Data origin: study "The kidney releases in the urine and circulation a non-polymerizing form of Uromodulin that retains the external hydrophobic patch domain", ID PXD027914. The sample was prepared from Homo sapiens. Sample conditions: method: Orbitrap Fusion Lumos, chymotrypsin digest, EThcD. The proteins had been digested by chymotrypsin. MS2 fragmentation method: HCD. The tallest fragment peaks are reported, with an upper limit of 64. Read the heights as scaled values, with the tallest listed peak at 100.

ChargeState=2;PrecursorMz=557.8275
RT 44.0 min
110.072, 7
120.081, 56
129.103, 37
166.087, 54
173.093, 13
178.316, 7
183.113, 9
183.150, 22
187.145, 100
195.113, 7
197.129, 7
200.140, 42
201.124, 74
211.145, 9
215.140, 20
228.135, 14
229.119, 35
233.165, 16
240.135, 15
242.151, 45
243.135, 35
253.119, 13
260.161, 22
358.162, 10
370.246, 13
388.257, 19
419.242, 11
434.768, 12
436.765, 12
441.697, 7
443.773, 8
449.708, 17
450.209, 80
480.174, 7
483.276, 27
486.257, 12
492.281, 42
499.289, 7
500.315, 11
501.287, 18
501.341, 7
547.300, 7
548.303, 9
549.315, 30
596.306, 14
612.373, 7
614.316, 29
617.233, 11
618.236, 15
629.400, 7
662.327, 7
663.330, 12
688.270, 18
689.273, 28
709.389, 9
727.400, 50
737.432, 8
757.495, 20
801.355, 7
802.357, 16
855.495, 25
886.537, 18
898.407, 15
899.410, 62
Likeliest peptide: DLEKQIKQL
Reliability: 99%
Modified residues: none
Molecular formula: C49H87N13O16
Calculated mass: 1113.6394 Da
Precursor mass error: +1.0 ppm
Explained intensity: 43%
Bonds covered: 8 of 8
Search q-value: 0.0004
Protein's organism: Homo sapiens
Stretches of unproven order: none
Matched peaks: 201.124 = a2 | 229.119 = b2 | 242.151 = y2-H2O | 243.135 = y2-NH3 | 260.161 = y2 | 358.162 = b3 | 370.246 = y3-H2O | 388.257 = y3 | 419.242 = b7-H2O++ | 434.768 = y7-H2O++ | 443.773 = y7++ | 483.276 = b8-H2O++ | 486.257 = b4 | 492.281 = b8++ | 499.289 = internal-LEKQ | 500.315 = y8++ | 501.341 = y4 | 549.315 = p-NH3++ | 596.306 = b5-H2O | 612.373 = y5-NH3 | 614.316 = b5 | 629.400 = y5 | 709.389 = b6-H2O | 727.400 = b6 | 757.495 = y6 | 855.495 = b7 | 886.537 = y7